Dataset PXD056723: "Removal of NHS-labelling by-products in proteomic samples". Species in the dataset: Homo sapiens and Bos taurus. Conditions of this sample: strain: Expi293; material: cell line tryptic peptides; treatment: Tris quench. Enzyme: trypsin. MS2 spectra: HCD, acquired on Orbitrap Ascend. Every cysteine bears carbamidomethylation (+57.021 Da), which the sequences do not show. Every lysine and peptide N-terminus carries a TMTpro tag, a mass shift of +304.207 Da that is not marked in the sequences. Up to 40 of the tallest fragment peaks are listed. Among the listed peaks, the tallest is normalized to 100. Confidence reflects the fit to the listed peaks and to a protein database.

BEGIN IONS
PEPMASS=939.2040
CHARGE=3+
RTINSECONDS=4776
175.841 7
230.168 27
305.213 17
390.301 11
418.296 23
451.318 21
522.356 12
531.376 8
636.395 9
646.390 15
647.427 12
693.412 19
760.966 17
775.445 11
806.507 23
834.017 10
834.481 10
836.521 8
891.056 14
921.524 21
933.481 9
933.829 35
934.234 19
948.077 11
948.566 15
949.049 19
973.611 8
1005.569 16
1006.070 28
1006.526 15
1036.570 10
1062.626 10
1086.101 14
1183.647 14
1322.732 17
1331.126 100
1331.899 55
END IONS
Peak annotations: 305.213 is whole tag | 390.301 is a1 | 418.296 is b1 | 451.318 is y1 | 522.356 is y2 | 531.376 is b2 | 636.395 is y3 | 693.412 is y4 | 775.445 is b4 | 806.507 is y5 | 834.017 is b9(2+) | 921.524 is y6 | 948.077 is b11(2+) | 1005.569 is b12(2+) | 1006.070 is b12(2+) M+1 | 1036.570 is y7
Potential peptides:
#1 IIDEVVNKFLDDLGNAK	0.99
Mods: only the fixed ones
Molecular formula: C109[13C]21H214N24[15N]6O37
Calculated monoisotopic mass: 2814.6313 Da
Error: -14.6 ppm
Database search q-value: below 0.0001
Source protein: BAG family molecular chaperone regulator 2 (BAG2, O95816)
Residues: 116-132
Taxon: Homo sapiens
Order not fixed by the main ion series: D3-E4, V5-F9